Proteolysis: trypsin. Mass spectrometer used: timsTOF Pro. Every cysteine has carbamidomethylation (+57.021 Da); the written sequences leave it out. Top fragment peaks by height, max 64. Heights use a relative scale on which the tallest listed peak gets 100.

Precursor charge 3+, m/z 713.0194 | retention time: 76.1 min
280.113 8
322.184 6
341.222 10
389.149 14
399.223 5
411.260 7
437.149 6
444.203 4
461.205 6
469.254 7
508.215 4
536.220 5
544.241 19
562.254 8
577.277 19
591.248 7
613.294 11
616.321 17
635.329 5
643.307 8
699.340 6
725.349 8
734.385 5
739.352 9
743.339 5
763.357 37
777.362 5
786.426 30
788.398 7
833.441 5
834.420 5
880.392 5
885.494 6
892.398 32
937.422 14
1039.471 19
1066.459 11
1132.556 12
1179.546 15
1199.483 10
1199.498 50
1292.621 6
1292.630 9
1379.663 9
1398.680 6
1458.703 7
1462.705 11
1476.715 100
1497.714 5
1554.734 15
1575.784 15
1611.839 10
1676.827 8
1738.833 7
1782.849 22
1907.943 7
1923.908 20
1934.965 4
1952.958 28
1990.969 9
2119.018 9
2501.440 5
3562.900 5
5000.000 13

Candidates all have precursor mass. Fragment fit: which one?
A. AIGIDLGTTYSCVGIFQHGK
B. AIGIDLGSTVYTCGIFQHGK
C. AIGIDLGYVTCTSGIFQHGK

A.

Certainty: 90%
Fragment ions:
y4: 469.25
y5 +F: 616.32
y7 +GI: 786.43
y8 +V: 885.49
y10 +SC: 1132.56
y13 +TTY: 1497.71
y14 +G: 1554.73
y15 2+ +L: 834.42
y16 +D: 1782.85
y18 +GI: 1952.96
b19: 1990.97
IGID internal: 399.22